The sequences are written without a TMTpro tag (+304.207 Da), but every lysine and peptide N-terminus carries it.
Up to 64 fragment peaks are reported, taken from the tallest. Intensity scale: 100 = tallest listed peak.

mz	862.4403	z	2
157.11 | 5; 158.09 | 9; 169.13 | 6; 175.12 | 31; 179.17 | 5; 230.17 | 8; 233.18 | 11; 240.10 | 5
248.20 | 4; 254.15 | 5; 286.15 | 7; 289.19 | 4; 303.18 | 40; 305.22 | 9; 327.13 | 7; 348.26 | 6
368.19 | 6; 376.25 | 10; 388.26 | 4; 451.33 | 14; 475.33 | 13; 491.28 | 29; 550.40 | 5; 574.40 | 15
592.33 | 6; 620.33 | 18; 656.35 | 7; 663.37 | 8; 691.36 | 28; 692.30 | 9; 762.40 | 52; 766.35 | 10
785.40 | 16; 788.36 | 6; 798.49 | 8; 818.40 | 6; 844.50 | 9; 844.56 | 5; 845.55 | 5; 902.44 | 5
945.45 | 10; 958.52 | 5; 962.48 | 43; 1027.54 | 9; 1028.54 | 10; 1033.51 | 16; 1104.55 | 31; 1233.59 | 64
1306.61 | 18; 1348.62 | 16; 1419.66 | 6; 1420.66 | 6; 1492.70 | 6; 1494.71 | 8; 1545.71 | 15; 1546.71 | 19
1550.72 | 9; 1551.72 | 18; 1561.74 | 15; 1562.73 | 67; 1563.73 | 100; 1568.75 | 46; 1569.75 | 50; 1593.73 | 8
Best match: ADEAAPVGNYEQR
How sure: 99%
Mods: only the fixed ones; Monoisotopic mass: 1722.8498 Da; Precursor error: +9.4 ppm; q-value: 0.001; Protein: Nephrocystin-1 (Nphp1, Q9QY53); Protein positions: 69-81; Organism: Mus musculus; Neutral mass: 1722.866 Da
Ions assigned: [(157.11, "y1-18"), (158.09, "y1-17"), (175.12, "y1"), (254.15, "int PVG"), (286.15, "y2-17"), (303.18, "y2"), (305.22, "tag ion"), (348.26, "a1"), (368.19, "int PVGN"), (376.25, "b1"), (491.28, "b2"), (592.33, "a3"), (620.33, "b3"), (663.37, "a4"), (691.36, "b4"), (692.30, "y5-17"), (762.40, "b5"), (766.35, "y6"), (945.45, "y8-17"), (958.52, "b7"), (962.48, "y8"), (1033.51, "y9"), (1104.55, "y10"), (1233.59, "y11"), (1348.62, "y12")]

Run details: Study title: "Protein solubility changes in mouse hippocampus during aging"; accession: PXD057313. Sample species: Mus musculus. Hippocampal tissue fractions run on short gels, in-gel trypsin digestion, TMT18-plex labelling, pooled, basic pH RP fractionation, nano C18 90 min gradient LC-MS/MS on Orbitrap Exploris 480, data-dependent HCD. Recorded for this sample: run type: fraction series; material: hippocampus; fraction: 11. The digest was prepared with trypsin. Instrument = Orbitrap Exploris 480; fragmentation = HCD.